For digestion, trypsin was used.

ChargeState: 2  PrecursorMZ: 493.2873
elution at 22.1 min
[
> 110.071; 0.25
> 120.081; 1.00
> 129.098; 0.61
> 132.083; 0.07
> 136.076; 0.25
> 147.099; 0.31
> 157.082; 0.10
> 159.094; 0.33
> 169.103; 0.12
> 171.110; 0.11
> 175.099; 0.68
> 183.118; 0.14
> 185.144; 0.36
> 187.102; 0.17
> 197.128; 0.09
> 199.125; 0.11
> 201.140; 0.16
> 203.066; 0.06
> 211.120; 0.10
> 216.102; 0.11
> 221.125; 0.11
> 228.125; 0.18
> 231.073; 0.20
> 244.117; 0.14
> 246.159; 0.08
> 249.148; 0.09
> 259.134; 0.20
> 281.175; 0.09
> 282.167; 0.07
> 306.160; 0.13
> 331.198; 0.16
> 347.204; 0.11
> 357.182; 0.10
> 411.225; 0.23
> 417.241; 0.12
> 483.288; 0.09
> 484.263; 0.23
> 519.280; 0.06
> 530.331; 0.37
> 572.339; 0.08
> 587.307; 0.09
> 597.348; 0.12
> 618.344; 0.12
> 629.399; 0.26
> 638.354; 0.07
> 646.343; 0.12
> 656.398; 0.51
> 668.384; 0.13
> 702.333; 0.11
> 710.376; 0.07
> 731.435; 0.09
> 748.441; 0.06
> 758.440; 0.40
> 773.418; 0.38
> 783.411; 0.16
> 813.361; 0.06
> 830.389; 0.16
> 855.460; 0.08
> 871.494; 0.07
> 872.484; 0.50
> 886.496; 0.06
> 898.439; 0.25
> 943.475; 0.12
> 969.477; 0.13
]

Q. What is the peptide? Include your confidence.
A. INEVLLER (very high, 99%)

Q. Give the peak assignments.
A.
b3: 357.182
y3: 417.241
y4: 530.331
y5: 629.399
y6: 758.440
y7-NH3: 855.460
y7: 872.484
Probable co-eluting peptide: FWSSADDALHTAR (3+, m/z 492.90): y3 347.204, y4 484.263, y5 597.348, y6 668.384, y7 783.411, y8 898.439, y9 969.477